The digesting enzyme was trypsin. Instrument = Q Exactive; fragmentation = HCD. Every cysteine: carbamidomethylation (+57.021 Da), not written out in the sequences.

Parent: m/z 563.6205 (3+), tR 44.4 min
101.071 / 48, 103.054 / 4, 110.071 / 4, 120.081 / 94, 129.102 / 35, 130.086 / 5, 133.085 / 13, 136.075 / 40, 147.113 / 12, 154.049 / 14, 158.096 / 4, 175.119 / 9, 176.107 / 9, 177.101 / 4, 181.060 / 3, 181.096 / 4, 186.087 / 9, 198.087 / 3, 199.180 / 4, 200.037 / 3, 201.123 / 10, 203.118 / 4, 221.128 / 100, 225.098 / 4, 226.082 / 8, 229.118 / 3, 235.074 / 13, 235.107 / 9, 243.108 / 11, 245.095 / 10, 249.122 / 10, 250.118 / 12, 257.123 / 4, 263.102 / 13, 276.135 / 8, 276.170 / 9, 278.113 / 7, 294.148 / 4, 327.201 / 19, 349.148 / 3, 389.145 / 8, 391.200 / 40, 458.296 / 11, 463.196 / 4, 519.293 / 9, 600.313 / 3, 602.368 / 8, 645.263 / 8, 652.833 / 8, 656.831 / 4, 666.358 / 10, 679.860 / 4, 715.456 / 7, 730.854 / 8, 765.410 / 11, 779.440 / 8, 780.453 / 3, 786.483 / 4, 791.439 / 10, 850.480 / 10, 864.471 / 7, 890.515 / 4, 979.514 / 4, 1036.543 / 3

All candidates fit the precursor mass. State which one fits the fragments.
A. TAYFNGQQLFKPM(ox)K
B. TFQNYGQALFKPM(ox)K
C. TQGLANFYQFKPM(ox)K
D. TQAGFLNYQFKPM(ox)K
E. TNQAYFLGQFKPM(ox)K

TFQNYGQALFKPM(ox)K, listed as B. b and y ions matched: 6 for A, 9 for B, 5 for C, 5 for D and 5 for E.

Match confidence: 98%
Ions assigned:
- 101.071: imm. Q
- 120.081: imm. F
- 129.102: y1-H2O
- 130.086: y1-NH3
- 136.075: imm. Y
- 147.113: y1
- 186.087: int GQ
- 221.128: a2
- 243.108: int QN
- 245.095: int PM(ox)
- 249.122: b2
- 250.118: int NY-CO
- 257.123: int GQA
- 276.135: y2-H2O
- 276.170: int FK
- 278.113: int NY
- 294.148: y2
- 327.201: y3-CH4SO
- 349.148: int YGQ
- 391.200: y3
- 519.293: y4
- 656.831: y11^2
- 666.358: y5
- 779.440: y6
- 786.483: y7-CH4SO
- 850.480: y7